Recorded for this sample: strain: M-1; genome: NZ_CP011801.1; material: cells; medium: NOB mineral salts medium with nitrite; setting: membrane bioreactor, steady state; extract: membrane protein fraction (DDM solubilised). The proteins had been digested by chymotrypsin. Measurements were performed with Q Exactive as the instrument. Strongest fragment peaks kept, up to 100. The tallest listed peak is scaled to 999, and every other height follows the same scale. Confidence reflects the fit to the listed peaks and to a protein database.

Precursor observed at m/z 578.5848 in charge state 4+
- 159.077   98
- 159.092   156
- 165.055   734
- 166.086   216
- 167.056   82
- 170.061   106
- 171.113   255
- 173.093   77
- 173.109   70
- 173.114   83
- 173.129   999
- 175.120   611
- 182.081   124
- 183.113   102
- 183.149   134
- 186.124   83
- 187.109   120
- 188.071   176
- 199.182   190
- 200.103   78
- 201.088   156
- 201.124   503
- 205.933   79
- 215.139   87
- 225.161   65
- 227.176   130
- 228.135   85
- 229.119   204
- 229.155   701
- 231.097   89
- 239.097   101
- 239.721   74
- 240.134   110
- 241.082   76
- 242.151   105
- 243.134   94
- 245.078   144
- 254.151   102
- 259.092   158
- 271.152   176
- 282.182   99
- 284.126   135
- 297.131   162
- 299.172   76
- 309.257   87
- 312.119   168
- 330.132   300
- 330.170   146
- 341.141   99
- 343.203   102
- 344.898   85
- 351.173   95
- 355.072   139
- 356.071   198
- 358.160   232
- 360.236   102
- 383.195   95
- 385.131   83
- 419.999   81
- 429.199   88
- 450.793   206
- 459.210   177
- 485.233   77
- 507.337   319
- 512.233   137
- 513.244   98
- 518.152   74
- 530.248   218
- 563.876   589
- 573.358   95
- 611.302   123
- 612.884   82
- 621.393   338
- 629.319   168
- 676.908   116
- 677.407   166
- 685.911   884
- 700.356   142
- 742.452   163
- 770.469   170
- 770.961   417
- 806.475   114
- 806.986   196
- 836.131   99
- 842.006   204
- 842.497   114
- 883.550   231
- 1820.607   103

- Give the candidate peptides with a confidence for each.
  TVEEAVAAGIEDIIIITGRGKR (strong, 90%)

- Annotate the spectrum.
  173.129 a2; 685.911 y12^2; 175.120 y1; 563.876 y10^2; 201.124 b2; 770.961 y14^2; 621.393 y11^2; 507.337 y9^2; 330.132 EEA internal; 171.113 AV internal; 358.160 VEE internal; 883.550 y8-NH3; 530.248 b5; 450.793 y8^2; 229.119 VE internal; 842.006 y16^2; 199.182 II-CO internal; 459.210 b4; 271.152 GRG internal; 770.469 y7-NH3; 629.319 b6; 312.119 EEA-H2O internal; 677.407 y12-NH3^2; 742.452 y13^2; 259.092 EE internal; 201.088 EA internal; 330.170 b3; 245.078 ED internal; 700.356 b7; 512.233 b5-H2O; 227.176 II internal; 611.302 b6-H2O; 676.908 y12-H2O^2; 806.475 y15^2; 242.151 AVA internal; 360.236 y3; 183.113 b2-H2O; 159.077 TG internal; 573.358 y5; 243.134 IE internal; 231.097 EE-CO internal; 429.199 VEEA internal; 215.139 IT internal; 186.124 GK internal; 612.884 y11-NH3^2; 200.103 AAG internal; 173.093 EA-CO internal; 299.172 VAAG internal; 241.082 EE-H2O internal